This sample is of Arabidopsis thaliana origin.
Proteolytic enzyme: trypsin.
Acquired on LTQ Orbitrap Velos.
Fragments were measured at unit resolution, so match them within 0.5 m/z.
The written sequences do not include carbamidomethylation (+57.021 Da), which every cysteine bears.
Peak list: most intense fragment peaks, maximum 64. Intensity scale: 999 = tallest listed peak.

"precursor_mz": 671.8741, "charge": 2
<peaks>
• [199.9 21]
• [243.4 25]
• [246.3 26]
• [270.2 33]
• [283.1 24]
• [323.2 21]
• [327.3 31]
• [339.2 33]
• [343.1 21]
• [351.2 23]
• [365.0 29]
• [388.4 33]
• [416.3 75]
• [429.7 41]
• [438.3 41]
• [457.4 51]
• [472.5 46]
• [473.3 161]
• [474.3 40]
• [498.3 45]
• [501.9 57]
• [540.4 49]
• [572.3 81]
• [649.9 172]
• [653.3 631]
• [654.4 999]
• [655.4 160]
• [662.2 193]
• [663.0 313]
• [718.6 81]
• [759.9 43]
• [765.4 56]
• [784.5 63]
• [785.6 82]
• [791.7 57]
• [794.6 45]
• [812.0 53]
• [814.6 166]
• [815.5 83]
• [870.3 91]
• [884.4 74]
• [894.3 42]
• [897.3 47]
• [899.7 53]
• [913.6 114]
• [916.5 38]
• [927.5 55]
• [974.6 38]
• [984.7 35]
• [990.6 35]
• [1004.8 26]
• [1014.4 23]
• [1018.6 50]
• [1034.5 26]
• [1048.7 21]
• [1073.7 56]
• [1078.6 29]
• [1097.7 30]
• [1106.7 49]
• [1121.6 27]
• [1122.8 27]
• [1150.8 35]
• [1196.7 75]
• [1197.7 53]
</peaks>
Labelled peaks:
* 246.3 = y2+ +VK
* 416.3 = y4+ +GL
* 473.3 = y5+ +G
* 814.6 = y8+ +DLL
* 913.6 = y9+ +V
* 457.4 = y9++
* 1073.7 = y10+ +C
* 270.2 = b3+ +[Formyl]-LGA
* 870.3 = b8+
* 927.5 = b9+ +G
* 1097.7 = b11+ +GL
* 1196.7 = b12+ +V
* 663.0 = parent-H2O++
* 474.3 = y5+ isotope
* 815.5 = y8+ isotope
* 1197.7 = b12+ isotope
Proposed peptides: {"[Formyl]-LGACVDLLGGLVK": 0.90}
Modifications: formylation on the N-terminus
Calculated monoisotopic mass: 1341.7326 Da
Matched intensity: 27%
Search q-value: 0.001
Neutral mass: 1341.734 Da